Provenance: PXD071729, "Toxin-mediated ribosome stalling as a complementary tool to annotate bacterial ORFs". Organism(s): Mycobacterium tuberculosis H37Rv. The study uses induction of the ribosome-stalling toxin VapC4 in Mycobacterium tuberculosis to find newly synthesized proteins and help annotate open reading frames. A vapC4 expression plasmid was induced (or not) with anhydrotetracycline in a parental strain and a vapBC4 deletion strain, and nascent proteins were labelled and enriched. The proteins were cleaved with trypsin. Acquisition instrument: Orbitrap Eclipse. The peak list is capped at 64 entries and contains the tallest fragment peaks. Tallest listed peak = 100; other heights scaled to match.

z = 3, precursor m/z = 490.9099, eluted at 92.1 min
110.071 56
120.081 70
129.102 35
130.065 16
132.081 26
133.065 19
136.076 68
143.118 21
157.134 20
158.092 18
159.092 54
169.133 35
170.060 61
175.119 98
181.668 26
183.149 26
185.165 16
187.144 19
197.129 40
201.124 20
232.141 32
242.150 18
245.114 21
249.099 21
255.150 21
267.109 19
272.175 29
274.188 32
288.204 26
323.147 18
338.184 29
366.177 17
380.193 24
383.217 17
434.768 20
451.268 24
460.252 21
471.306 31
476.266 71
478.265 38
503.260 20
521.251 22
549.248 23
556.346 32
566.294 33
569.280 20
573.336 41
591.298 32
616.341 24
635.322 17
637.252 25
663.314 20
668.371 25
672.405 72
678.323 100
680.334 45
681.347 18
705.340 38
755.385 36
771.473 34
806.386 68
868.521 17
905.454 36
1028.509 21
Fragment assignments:
  175.12 y1 +R
  288.20 y2 +L
  476.27 y4 +GM
  591.30 y5 +D
  705.34 y6 +N
  806.39 y7 +T
  905.45 y8 +V
  158.09 y1-NH3
  272.18 a2
  338.18 int HVT
  366.18 int EHV
  380.19 int IEH
  110.07 Imm-H
  159.09 Imm-W
Sequence: WIEHVTNDGMLR
Probability: 0.99
PTMs: none
Matched intensity: 29%
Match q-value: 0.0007
Protein: Uncharacterized protein (Rv0613c, I6Y897)
Residues: 701-712
Species: Mycobacterium tuberculosis
Measured neutral mass: 1469.708 Da
Residues whose order the peaks leave open: W1-H4, G9-M10